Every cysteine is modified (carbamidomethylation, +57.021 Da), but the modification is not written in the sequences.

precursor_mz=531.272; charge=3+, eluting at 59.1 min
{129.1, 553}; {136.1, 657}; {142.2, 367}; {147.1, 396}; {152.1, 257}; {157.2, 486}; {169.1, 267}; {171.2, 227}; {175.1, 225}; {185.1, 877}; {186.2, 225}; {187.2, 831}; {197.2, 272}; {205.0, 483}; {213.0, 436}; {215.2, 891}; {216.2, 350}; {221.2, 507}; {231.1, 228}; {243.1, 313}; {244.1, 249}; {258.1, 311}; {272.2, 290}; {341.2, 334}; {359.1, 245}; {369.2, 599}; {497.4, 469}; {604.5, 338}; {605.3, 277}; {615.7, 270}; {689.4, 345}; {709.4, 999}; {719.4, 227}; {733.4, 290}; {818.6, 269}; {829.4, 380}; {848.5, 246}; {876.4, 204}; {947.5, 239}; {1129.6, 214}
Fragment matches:
mz,ion
175.1,y1
272.2,y2
369.2,y3
185.1,y3++
497.4,y4
1129.6,y9
615.7,y10++
689.4,y11++
215.2,b2
157.2,y1-H2O
197.2,b2-H2O
187.2,a2
709.4,y6 or b12++
136.1,imm. Y
First choice: LTFTEQYPDKPPR [high]
Share of listed intensity explained: 47%
Cleavages seen: 7 of 12
Protein match: UBC core domain-containing protein (AB1Y20_021076, A0AB34JJD6)
Position in protein: 59-71
Species: Prymnesium parvum
Order not fixed by the main ion series: L1-T2, E5-D9

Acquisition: The sample was taken from Prymnesium parvum. Sample conditions: strain: 12B1; material: lyophilized cell pellet; extract: tryptic peptides (urea/SDS lysate). Proteins were proteolysed with trypsin. Fragment spectra were generated by HCD and measured on Orbitrap Fusion. Fragment masses are of low resolution, good to about 0.5 m/z.